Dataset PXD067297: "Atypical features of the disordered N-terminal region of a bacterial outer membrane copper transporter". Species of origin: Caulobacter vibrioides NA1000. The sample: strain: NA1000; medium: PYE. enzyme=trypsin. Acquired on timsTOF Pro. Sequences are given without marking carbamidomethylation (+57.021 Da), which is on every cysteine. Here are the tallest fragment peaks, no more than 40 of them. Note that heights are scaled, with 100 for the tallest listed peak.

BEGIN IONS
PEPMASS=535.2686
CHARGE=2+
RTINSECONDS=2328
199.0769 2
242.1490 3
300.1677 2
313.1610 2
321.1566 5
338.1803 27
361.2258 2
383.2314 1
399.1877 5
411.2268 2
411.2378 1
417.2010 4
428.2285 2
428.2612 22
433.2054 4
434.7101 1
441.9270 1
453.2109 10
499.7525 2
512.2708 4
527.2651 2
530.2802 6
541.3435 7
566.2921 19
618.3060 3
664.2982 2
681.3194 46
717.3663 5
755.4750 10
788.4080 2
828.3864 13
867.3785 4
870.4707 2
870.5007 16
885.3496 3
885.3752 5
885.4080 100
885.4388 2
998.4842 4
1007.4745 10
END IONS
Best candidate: ALGFDIDYR, 0.99
Molecular formula: C49H72N12O15
Calculated monoisotopic mass: 1068.5240 Da
Share of listed intensity explained: 64%
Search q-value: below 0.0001
Protein: NYN domain protein (CCNA_01619, A0A0H3C8E5)
Residues: 24-32
Observed mass: 1068.523 Da
Order not fixed by the main ion series: Y8-R9
Fragment assignments:
b3 242.1490
y2-NH3 321.1566
y2 338.1803
internal-LGFD 433.2054
y3 453.2109
y8++ 499.7525
y4 566.2921
y5-NH3 664.2982
y5 681.3194
y6 828.3864
y7 885.4080
y8 998.4842
Probably co-isolated: SIDTLIPVGR (2+, m/z 535.81): y4 428.2612, b5 530.2802, y5 541.3435, y7 755.4750, y8 870.5007